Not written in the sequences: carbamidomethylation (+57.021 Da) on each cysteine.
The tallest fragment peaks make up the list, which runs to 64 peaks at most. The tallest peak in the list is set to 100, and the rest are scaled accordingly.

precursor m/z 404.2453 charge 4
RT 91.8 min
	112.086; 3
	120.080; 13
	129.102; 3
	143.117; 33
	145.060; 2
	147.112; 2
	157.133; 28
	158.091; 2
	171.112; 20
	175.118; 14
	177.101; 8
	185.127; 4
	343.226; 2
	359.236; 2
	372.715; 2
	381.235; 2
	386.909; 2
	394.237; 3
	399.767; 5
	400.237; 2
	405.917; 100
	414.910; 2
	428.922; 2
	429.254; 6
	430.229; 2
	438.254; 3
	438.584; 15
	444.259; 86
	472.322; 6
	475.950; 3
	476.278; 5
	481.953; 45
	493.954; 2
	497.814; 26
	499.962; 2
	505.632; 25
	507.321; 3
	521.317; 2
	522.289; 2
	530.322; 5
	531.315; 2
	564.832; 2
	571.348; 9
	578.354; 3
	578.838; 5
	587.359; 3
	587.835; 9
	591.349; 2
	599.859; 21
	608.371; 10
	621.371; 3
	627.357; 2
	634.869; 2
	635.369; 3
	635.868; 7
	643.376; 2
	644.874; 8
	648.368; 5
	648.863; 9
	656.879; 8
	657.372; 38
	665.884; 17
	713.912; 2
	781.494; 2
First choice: VAIN[Deamidated]GFGRIGRLALR
Match confidence: 0.99
Modified residues: deamidation on N4 | Elemental formula: C72H124N24O18 | Calculated monoisotopic mass: 1612.9525 Da | Precursor mass error: -0.3 ppm
Peak assignments:
m/z 112.086: imm(R-NH3)
m/z 120.080: imm(F)
m/z 143.117: a2
m/z 157.133: internal-AI-CO
m/z 158.091: y1-NH3
m/z 171.112: b2
m/z 175.118: y1
m/z 185.127: internal-AI
m/z 343.226: y6++
m/z 359.236: y3
m/z 386.909: y10+++
m/z 399.767: y7++
m/z 405.917: y11+++
m/z 444.259: y12+++
m/z 472.322: y4
m/z 481.953: y13+++
m/z 497.814: y9-NH3++
m/z 505.632: y14+++
m/z 571.348: y10-NH3++
m/z 599.859: y11-NH3++
m/z 608.371: y11++
m/z 657.372: y12-NH3++
m/z 665.884: y12++
m/z 713.912: y13-NH3++
m/z 781.494: y7-NH3

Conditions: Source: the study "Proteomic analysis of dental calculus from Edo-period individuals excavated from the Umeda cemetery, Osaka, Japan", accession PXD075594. The sample: organism: Homo sapiens; material: dental calculus (archaeological). Protease used: trypsin. The fragmentation method was HCD, and the measurements were made on Q Exactive Plus.